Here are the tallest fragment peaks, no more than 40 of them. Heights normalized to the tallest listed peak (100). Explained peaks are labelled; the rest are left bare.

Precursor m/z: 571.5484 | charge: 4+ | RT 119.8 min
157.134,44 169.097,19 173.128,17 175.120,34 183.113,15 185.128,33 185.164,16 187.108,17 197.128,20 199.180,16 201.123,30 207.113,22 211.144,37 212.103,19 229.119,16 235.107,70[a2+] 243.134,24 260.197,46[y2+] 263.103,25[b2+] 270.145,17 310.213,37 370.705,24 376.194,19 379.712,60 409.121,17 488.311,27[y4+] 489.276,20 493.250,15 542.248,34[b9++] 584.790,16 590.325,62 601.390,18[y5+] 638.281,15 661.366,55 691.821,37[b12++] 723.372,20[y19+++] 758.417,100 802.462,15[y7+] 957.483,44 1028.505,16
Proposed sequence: DFNAK(+58.01)THPNIEGVSNLEVIK
Estimated confidence: 35%
Competing matches: another sequence or form, probability 65%
Measured neutral mass: 2282.164 Da

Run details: Organisms in this study: Caenorhabditis elegans and Homo sapiens. Protease: trypsin. Fragmentation by HCD; spectra measured on Q Exactive HF.